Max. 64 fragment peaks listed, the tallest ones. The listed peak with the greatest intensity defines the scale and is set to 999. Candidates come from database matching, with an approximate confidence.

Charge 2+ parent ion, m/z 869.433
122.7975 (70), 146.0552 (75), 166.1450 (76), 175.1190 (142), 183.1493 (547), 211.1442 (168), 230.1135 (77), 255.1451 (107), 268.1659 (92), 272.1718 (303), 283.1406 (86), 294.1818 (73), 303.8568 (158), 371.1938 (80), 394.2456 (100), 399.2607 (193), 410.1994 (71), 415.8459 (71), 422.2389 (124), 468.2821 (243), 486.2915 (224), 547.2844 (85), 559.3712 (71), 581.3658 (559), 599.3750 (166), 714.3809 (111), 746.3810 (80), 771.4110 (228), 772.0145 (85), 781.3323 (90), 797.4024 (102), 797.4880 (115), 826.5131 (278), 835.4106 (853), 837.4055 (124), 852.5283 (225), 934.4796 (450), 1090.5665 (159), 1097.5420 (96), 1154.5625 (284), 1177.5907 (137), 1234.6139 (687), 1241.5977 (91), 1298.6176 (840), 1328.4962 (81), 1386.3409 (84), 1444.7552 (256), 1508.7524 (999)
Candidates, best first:
#1 AGTPIGSGYVGTQQM(+15.99)VR, probability 99%
Modified residues: oxidation on M15 | Formula: C73H120N22O25S | Monoisotopic mass: 1736.8516 Da | Cleavages seen: 8 of 16 | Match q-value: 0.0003 | Taxon: Nitrososphaera viennensis | Neutral mass: 1736.851 Da | Residues whose order the peaks leave open: A1-T3, P4-I5, G11-V16
What each peak is: {"175.12": "y1+", "230.11": "b3+", "268.17": "PIG internal", "422.24": "b5-H2O+", "771.41": "y7-CH4SO+", "835.41": "y7+", "934.48": "y8+", "1090.57": "y10-CH4SO+", "1097.54": "y9+", "1154.56": "y10+", "1177.59": "y11-CH4SO+", "1234.61": "y12-CH4SO+", "1241.60": "y11+", "1298.62": "y12+", "1444.76": "y14-CH4SO+", "1508.75": "y14+"}

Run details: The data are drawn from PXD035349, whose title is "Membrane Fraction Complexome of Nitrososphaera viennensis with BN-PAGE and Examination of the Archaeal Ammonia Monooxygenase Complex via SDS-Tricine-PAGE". Biological source: Nitrososphaera viennensis EN76. The proteins underwent trypsin digestion. Instrument used: Q Exactive HF. The software merged each recognised isotope cluster into one peak at charge 1.